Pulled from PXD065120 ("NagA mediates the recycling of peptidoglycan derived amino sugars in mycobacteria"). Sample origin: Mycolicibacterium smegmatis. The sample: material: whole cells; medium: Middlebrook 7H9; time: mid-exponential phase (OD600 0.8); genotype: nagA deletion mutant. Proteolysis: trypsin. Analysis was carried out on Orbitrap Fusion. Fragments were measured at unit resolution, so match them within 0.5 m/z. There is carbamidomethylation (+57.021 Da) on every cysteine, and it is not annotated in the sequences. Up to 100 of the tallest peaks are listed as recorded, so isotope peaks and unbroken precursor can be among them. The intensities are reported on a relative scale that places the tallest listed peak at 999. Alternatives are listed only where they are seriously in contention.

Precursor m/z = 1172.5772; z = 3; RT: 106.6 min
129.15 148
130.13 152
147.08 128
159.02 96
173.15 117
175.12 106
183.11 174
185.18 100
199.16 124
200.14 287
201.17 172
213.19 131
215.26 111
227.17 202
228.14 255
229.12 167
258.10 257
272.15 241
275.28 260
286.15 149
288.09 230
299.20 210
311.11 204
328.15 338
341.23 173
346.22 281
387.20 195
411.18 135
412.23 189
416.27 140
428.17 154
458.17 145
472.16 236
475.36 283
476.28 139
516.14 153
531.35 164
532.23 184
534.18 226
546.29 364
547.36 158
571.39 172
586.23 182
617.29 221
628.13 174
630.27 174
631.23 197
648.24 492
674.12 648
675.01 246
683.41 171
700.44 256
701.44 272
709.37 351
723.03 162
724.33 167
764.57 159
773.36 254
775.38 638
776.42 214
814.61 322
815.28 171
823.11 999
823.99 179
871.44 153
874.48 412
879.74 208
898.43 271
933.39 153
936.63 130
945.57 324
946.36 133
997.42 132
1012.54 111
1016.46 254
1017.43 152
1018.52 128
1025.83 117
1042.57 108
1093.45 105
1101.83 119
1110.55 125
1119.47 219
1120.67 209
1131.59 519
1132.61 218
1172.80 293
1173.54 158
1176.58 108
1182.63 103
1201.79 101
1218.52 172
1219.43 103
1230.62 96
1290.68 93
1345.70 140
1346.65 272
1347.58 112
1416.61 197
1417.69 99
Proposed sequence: TADVM(ox)NPSTGEVQAQVLLASAADVDAAVTGAAEAQK
How sure: high, 99%
Also possible: -
Chemical formula: C146H243N41O57S
Calculated monoisotopic mass: 3514.7097 Da
Precursor mass error: +0.0 ppm
Intensity explained: 46%
Cleavages seen: 24 of 35
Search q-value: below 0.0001
Source protein: methylmalonate-semialdehyde dehydrogenase (CoA acylating) (mmsA, I7F8Q0)
Location: 21-56
Measured neutral mass: 3514.710 Da
Order not fixed by the main ion series: T1-A2, P7-T9, G10-E11, A14-V16, L17-A21, T29-G30
Peak labels:
y1-H2O 129.15
y1-NH3 130.13
y1 147.08
b2 173.15
y2 275.28
b3 288.09
y3-H2O 328.15
y3 346.22
b4 387.20
y4 475.36
b5 534.18
y5 546.29
y5 M+1 547.36
y6 617.29
b6-H2O 630.27
b6-NH3 631.23
b6 648.24
y8 775.38
y8 M+1 776.42
y18-H2O 2+ 814.61
b16 2+ or y18 2+ 823.11
y9 874.48
b9 933.39
y20 2+ 936.63
y10 945.57
y11 1016.46
y11 M+1 1017.43
b11 1119.47
y12 1131.59
y12 M+1 1132.61
b12 1218.52
b12 M+1 1219.43
y13 1230.62
y14 1345.70
b13 1346.65
b13 M+1 1347.58
y15 1416.61